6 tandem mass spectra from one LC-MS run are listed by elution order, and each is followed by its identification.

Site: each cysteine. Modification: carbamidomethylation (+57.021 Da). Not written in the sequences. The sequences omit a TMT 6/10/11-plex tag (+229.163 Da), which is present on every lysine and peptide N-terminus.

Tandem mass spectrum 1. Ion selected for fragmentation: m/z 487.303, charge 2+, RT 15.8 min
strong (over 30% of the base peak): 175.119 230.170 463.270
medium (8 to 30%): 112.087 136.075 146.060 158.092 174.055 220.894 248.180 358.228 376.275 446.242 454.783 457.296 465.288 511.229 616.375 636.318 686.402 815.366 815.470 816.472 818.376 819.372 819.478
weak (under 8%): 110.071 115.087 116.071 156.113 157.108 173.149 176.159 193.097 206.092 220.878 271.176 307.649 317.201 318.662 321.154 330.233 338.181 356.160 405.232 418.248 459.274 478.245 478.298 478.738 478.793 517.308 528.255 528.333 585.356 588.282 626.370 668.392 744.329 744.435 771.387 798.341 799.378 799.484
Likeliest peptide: QVAGTLR
Estimated confidence: secure, 99%
Species: Oceanidesulfovibrio marinus
Assignments: 112.09 [Imm-R-NH3] | 157.11 [y1-H2O] | 158.09 [y1-NH3] | 175.12 [y1] | 230.17 [intact tag] | 271.18 [y2-NH3] | 330.23 [a1] | 358.23 [b1] | 457.30 [b2] | 478.30 [precursor-H2O^2+] | 478.79 [precursor-NH3^2+] | 517.31 [y5] | 528.33 [b3] | 585.36 [b4] | 616.38 [y6] | 668.39 [b5-H2O] | 686.40 [b5] | 799.48 [b6]

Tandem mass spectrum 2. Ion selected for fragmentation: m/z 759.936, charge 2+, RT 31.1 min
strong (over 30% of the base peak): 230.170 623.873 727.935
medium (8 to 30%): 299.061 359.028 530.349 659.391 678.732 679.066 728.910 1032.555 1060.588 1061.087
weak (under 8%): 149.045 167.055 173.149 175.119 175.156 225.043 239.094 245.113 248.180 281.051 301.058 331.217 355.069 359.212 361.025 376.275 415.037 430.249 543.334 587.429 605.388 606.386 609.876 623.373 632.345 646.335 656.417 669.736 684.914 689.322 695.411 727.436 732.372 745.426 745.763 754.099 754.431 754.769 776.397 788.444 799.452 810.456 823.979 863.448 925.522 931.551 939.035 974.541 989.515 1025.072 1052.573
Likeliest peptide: EALLGM(ox)EPGK
Estimated confidence: probable, 90%
Species: Oceanidesulfovibrio marinus
Assignments: 230.17 [intact tag] | 331.22 [a1] | 359.21 [b1] | 376.28 [y1] | 430.25 [b2] | 530.35 [y3] | 543.33 [b3] | 656.42 [b4] | 659.39 [y4] | 727.94 [precursor-CH4SO^2+] | 799.45 [y6-CH4SO] | 863.45 [y6] | 925.52 [b7-CH4SO] | 989.52 [b7]

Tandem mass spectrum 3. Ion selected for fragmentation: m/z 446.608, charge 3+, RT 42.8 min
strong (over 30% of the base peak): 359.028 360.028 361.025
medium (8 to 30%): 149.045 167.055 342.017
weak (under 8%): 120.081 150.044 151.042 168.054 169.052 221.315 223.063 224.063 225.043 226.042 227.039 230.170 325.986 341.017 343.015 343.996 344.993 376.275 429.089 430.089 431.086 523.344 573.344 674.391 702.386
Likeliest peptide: LTEEIFK
Estimated confidence: probable, 90%
Assignments: 120.08 [Imm-F] | 230.17 [intact tag] | 376.28 [y1] | 523.34 [y2] | 573.34 [b3] | 674.39 [a4] | 702.39 [b4]

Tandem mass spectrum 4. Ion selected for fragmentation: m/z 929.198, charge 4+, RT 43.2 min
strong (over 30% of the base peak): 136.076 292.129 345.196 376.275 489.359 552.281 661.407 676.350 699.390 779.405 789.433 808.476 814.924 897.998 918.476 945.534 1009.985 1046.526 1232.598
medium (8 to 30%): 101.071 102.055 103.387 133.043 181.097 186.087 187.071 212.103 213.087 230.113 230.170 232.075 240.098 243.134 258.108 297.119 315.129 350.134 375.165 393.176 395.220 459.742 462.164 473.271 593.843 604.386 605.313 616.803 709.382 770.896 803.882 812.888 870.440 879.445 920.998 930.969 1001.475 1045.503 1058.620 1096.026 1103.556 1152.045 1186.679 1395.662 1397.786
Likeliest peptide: DPYALEQGEYQTACTEACPNGAIHFGDLK
Estimated confidence: secure, 99%
Assignments: 101.07 [Imm-Q] | 102.06 [Imm-E] | 133.04 [Imm-C(cam)] | 136.08 [Imm-Y] | 186.09 [internal QG] | 187.07 [internal GE] | 212.10 [internal PN] | 230.11 [internal QT] | 230.17 [intact tag] | 232.08 [internal AC] | 240.10 [internal EQ-H2O] | 243.13 [internal LE] | 258.11 [internal EQ] | 292.13 [internal YQ] | 297.12 [internal EQG-H2O] | 315.13 [internal EQG] | 345.20 [b1] | 350.13 [internal GEY] | 375.17 [internal YQT-H2O] | 376.28 [y1] | 393.18 [internal YQT] | 462.16 [internal ACTE] | 473.27 [y6^2+] | 489.36 [y2] | 593.84 [y9^2+] | 604.39 [y3] | 605.31 [b3] | 661.41 [y4] | 676.35 [b4] | 699.39 [y11^2+] | 770.90 [y12-NH3^2+] | 779.41 [y12^2+] | 789.43 [b5] | 808.48 [y5] | 814.92 [y13^2+] | 870.44 [y14-H2O^2+] | 879.45 [y14^2+] | 918.48 [b6] | 945.53 [y6] | 1001.48 [y16-NH3^2+] | 1009.99 [y16^2+] | 1045.50 [y17^2+] | 1046.53 [b7] | 1058.62 [y7] | 1096.03 [y18^2+] | 1103.56 [b8] | 1186.68 [y9] | 1232.60 [b9] | 1395.66 [b10]

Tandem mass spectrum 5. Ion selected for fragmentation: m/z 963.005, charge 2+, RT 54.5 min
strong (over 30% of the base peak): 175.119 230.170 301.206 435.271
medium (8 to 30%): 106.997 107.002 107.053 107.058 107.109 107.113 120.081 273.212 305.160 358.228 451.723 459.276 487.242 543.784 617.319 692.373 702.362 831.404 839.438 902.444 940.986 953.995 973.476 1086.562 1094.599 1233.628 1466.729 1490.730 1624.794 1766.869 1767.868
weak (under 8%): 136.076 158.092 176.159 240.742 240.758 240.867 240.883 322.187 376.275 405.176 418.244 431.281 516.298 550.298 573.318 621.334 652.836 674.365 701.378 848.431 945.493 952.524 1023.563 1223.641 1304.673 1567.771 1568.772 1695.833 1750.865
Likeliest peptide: AGTGGEEAALFAADLFR
Estimated confidence: secure, 99%
Species: Oceanidesulfovibrio marinus
Assignments: 120.08 [Imm-F] | 158.09 [y1-NH3] | 175.12 [y1] | 230.17 [intact tag] | 273.21 [a1] | 301.21 [b1] | 305.16 [y2-NH3] | 322.19 [y2] | 358.23 [b2] | 405.18 [internal FAAD] | 418.24 [y3-NH3] | 431.28 [a3] | 435.27 [y3] | 459.28 [b3] | 516.30 [b4] | 550.30 [y4] | 573.32 [b5] | 621.33 [y5] | 674.37 [y6-H2O] | 692.37 [y6] | 702.36 [b6] | 831.40 [b7] | 839.44 [y7] | 902.44 [b8] | 952.52 [y8] | 954.00 [precursor-H2O^2+] | 973.48 [b9] | 1023.56 [y9] | 1086.56 [b10] | 1094.60 [y10] | 1223.64 [y11] | 1233.63 [b11] | 1304.67 [b12] | 1466.73 [y14] | 1490.73 [b14] | 1567.77 [y15] | 1568.77 [y15 13C] | 1624.79 [y16]

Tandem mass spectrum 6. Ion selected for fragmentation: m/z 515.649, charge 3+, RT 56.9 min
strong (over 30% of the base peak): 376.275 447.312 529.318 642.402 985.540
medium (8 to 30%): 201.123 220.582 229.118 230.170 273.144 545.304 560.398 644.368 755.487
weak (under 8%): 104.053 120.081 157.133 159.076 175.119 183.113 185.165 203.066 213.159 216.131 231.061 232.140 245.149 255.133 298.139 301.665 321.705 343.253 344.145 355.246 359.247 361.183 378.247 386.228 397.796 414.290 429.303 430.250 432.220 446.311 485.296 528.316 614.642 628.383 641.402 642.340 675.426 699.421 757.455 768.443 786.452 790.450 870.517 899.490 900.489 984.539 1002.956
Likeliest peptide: LADLLDDIAK
Estimated confidence: secure, 99%
Assignments: 201.12 [internal DL-CO] | 203.07 [internal DD-CO] | 229.12 [internal DL] | 230.17 [intact tag] | 231.06 [internal DD] | 343.25 [b1] | 344.15 [internal LDD] | 359.25 [y1-NH3] | 376.28 [y1] | 414.29 [b2] | 429.30 [y2-H2O] | 447.31 [y2] | 529.32 [b3] | 560.40 [y3] | 642.40 [b4] | 675.43 [y4] | 755.49 [b5] | 790.45 [y5] | 870.52 [b6] | 985.54 [b7]

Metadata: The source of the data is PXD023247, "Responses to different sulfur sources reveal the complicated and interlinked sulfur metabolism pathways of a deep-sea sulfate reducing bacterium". This sample is of Oceanidesulfovibrio marinus origin. Conditions of this sample: run type: fraction series; strain: CS1; material: cells. Proteolysis: trypsin. Acquisition: HCD on Q Exactive Plus.